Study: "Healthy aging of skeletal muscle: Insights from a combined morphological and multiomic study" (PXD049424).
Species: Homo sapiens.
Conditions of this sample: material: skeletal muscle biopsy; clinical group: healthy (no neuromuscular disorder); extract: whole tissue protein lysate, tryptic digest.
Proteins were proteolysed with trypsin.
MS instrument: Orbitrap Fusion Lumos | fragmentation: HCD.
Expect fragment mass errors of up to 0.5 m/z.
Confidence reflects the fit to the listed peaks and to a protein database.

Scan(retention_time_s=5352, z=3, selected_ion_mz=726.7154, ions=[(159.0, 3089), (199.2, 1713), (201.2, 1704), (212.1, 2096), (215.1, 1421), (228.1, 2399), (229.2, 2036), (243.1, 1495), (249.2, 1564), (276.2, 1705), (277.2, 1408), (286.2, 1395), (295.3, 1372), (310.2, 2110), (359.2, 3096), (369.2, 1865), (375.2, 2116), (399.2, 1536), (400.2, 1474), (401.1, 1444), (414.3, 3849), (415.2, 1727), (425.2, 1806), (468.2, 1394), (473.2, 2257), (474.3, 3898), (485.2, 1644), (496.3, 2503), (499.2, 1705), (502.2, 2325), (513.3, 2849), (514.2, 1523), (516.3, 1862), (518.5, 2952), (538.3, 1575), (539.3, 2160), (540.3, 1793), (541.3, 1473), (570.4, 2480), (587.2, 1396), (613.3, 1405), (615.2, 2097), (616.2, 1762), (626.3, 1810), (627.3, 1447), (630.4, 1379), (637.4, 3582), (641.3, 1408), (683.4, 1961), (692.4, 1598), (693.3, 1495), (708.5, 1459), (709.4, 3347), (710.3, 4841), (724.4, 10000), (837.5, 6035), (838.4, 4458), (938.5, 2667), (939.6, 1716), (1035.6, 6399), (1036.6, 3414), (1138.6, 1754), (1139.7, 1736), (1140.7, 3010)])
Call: LNWVIVEGECPTLSYVVTR (confidence 0.99)
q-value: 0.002
Protein: Titin (TTN, Q8WZ42)
Protein positions: 30112-30130
Fragment matches:
  159.0 immonium W
  228.1 b2
  276.2 y2
  375.2 y3
  414.3 b3
  474.3 y4
  496.3 b4-NH3
  513.3 b4
  518.5 y9++
  626.3 b5
  637.4 y5
  708.5 b6-NH3
  724.4 y6
  837.5 y7
  938.5 y8
  939.6 y8 M+1
  1035.6 y9
  1036.6 y9 M+1
  1138.6 y10